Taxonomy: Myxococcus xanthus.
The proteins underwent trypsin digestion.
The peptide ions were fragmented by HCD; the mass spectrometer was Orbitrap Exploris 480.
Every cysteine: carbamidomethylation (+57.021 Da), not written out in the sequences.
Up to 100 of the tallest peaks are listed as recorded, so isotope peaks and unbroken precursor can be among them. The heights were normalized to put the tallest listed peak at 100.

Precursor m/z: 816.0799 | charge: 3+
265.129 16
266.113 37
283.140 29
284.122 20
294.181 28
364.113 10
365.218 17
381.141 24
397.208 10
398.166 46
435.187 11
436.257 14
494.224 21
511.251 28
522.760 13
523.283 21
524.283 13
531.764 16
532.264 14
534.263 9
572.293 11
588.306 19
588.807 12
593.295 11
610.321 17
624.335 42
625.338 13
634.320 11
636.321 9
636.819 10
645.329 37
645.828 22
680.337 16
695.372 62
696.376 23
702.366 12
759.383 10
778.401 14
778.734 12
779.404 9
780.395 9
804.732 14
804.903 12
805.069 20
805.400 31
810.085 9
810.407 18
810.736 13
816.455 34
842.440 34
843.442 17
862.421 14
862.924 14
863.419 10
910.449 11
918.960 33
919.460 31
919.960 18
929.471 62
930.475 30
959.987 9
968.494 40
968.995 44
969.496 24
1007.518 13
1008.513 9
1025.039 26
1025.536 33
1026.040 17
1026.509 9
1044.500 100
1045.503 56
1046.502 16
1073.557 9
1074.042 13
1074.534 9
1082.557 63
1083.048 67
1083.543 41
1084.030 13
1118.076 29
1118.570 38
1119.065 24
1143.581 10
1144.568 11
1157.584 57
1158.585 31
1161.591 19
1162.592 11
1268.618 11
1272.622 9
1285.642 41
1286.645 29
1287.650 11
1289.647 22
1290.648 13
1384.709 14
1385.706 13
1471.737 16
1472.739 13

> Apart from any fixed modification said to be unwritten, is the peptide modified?
Nope.

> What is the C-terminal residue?
It is lysine (K).

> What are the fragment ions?
265.13 → b3-H2O+
266.11 → b3-NH3+
283.14 → b3+
284.12 → internal-PAD
294.18 → y2+
365.22 → y3+
381.14 → b4-NH3+
397.21 → internal-PADL
398.17 → b4+
436.26 → y4+
494.22 → b5-NH3+
511.25 → b5+
523.28 → y5+
524.28 → y5+ isotope
531.76 → b10++
532.26 → b10++ isotope
572.29 → b11-H2O++
593.30 → b6-NH3+
610.32 → b6+
624.34 → y6+
625.34 → y6+ isotope
634.32 → y12-H2O++
636.32 → b12-H2O++
636.82 → b12-NH3++
645.33 → b12++
645.83 → b12++ isotope
695.37 → y7+
696.38 → y7+ isotope
759.38 → b14++
804.90 → y15++
810.41 → p-NH3+++
810.74 → p-NH3+++ isotope
842.44 → y8+
843.44 → y8+ isotope
862.42 → y16++
862.92 → y16++ isotope
863.42 → y16++ 2nd isotope
910.45 → y17-NH3++
918.96 → y17++
919.46 → y17++ isotope
919.96 → y17++ 2nd isotope
929.47 → y9+
930.48 → y9+ isotope
959.99 → y18-NH3++
968.49 → y18++
969.00 → y18++ isotope
969.50 → y18++ 2nd isotope
1025.04 → y19++
1025.54 → y19++ isotope
1026.04 → y19++ 2nd isotope
1044.50 → y10+
1045.50 → y10+ isotope
1046.50 → y10+ 2nd isotope
1074.04 → y20-NH3++
1074.53 → y20-NH3++ isotope
1082.56 → y20++
1118.08 → y21++
1118.57 → y21++ isotope
1119.07 → y21++ 2nd isotope
1143.58 → b11-H2O+
1144.57 → b11-NH3+
1157.58 → y11+
1158.59 → y11+ isotope
1161.59 → b11+
1162.59 → b11+ isotope
1268.62 → y12-NH3+
1272.62 → b12-NH3+
1285.64 → y12+
1286.65 → y12+ isotope
1287.65 → y12+ 2nd isotope
1289.65 → b12+
1290.65 → b12+ isotope
1384.71 → y13+
1385.71 → y13+ isotope
1471.74 → y14+
1472.74 → y14+ isotope

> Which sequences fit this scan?
* NPADLVIDHSVQIDSFATSAAFK: 0.99

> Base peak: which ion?
m/z 1044.500 is identified as y10+, representing the last 10 residues (DSFATSAAFK), charge 1+.

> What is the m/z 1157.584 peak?
You are looking at y11+ at m/z 1157.584, which corresponds to the last 11 residues (IDSFATSAAFK), charge 1+.

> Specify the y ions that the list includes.
y2, y3, y4, y5, y6, y7, y8, y9, y10, y11, y12, y13, y14, y15, y16, y17, y18, y19, y20 and y21.

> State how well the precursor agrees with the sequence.
The m/z should be 816.0798 in theory, so the error is +0.1 ppm.